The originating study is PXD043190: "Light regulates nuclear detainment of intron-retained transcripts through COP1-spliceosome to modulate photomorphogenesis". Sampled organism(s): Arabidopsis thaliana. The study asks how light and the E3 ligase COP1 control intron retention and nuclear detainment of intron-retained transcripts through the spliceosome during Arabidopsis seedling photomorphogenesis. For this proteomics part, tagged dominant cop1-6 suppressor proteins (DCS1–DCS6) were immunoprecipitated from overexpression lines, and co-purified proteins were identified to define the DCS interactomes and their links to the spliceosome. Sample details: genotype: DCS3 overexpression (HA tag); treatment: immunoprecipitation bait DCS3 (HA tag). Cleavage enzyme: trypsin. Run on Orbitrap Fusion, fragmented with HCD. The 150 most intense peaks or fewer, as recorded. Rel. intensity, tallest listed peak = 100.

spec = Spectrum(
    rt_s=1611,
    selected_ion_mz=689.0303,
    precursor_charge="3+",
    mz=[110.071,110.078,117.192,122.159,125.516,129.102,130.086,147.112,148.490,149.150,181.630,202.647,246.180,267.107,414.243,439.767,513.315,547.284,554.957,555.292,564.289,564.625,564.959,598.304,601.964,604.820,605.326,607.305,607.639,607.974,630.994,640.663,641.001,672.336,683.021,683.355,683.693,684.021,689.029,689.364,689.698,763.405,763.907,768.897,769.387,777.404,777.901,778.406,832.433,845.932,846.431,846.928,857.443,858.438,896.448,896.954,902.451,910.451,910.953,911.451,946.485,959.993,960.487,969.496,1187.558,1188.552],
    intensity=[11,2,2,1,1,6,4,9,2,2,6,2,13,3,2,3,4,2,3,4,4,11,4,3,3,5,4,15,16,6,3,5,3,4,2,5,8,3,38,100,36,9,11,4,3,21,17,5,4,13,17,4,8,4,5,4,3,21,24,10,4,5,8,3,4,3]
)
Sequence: RLGSVQTDNTDRPIHEVK - firm, 99%
Calculated mass: 2064.0712 Da
Precursor error: -1.0 ppm
Share of listed intensity explained: 51%
Bonds covered: 9 of 17
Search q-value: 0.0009
Matched peaks: 147.112 y1; 246.180 y2; 439.767 y7(2+); 604.820 y10(2+); 414.243 b4; 513.315 b5; 857.443 b8; 1187.558 b11; 672.336 b12(2+); 777.404 b14(2+); 845.932 b15(2+); 910.451 b16(2+); 959.993 b17(2+); 129.102 y1-H2O; 130.086 y1-NH3; 946.485 y17-NH3(2+); 768.897 b14-NH3(2+); 683.021 p-H2O(3+); 683.355 p-NH3(3+); 689.029 p(3+); 267.107 int. HE; 110.071 imm. H; 605.326 y10(2+)+i; 683.693 p-NH3(3+)+i; 684.021 p-NH3(3+)+2i; 777.901 b14(2+)+i; 778.406 b14(2+)+2i; 846.431 b15(2+)+i; 846.928 b15(2+)+2i; 910.953 b16(2+)+i; 911.451 b16(2+)+2i; 960.487 b17(2+)+i; 1188.552 b11+i